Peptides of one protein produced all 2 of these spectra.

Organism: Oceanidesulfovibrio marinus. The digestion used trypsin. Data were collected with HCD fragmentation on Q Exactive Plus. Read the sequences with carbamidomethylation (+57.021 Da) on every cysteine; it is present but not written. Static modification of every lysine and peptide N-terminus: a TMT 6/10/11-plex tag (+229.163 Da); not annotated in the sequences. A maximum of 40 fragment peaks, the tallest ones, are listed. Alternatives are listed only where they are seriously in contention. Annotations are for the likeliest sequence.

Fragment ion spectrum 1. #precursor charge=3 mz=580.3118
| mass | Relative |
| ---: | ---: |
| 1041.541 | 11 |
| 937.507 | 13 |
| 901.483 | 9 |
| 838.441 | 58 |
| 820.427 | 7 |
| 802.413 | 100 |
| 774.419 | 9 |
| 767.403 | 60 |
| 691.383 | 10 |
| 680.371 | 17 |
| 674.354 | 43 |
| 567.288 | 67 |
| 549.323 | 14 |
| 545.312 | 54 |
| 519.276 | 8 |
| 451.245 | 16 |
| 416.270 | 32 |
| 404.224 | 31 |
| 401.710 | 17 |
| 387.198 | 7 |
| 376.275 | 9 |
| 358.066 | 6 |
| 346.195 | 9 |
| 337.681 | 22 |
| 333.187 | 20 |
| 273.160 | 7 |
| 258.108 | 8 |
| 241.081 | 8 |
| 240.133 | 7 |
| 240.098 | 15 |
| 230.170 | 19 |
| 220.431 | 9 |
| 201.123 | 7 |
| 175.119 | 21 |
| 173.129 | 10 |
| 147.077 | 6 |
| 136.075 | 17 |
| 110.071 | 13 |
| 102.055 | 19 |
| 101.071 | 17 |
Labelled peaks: imm(Q) = 101.071 | imm(E) = 102.055 | imm(Y) = 136.075 | internal SL-CO = 173.129 | y1 = 175.119 | internal SL = 201.123 | intact tag = 230.170 | internal EQ-H2O = 240.098 | internal EQ = 258.108 | y3 = 333.187 | y4-NH3 = 387.198 | y4 = 404.224 | b2 = 416.270 | b3 = 545.312 | y5 = 567.288 | b4 = 674.354 | y6 = 680.371 | y7 = 767.403 | a5 = 774.419 | b5 = 802.413 | y8-H2O = 820.427 | y8 = 838.441 | b6 = 901.483 | y9 = 937.507 | b8-H2O = 1041.541
Best candidate: SVEEQVASLYAGTR - near certain

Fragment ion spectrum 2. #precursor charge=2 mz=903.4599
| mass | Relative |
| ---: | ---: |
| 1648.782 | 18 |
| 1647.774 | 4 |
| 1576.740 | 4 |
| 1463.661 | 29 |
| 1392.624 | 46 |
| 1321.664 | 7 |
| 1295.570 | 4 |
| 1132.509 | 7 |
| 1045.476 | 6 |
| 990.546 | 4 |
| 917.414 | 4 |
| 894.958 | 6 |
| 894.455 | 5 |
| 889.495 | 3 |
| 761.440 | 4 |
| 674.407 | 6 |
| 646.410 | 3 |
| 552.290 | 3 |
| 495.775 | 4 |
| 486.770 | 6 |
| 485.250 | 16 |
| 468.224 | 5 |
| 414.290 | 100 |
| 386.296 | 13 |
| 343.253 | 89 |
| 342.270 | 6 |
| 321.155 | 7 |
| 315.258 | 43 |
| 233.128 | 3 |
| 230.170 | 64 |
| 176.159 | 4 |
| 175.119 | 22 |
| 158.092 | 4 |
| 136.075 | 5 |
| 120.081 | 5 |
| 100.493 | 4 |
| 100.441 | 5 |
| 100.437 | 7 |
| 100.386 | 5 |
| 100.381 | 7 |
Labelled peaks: imm(F) = 120.081 | imm(Y) = 136.075 | y1-NH3 = 158.092 | y1 = 175.119 | intact tag = 230.170 | a1 = 315.258 | y2-NH3 = 321.155 | b1 = 343.253 | a2 = 386.296 | b2 = 414.290 | y3-NH3 = 468.224 | y3 = 485.250 | a4 = 646.410 | b4 = 674.407 | b5 = 761.440 | b7 = 889.495 | precursor-H2O++ = 894.455 | precursor-H2O++ isotope = 894.958 | y7 = 917.414 | b8 = 990.546 | y9 = 1045.476 | y10 = 1132.509 | y11 = 1295.570 | b11 = 1321.664 | y12 = 1392.624 | y13 = 1463.661
Best candidate: IAPYSGATMAEFYR - near certain

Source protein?
ATP synthase subunit alpha (atpA, A0A6P1ZNI9).

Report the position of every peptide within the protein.
IAPYSGATMAEFYR (237-250), SVEEQVASLYAGTR (429-442).

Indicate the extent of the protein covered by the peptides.
Residues covered: 28; residues in the protein: 502; coverage: 6%.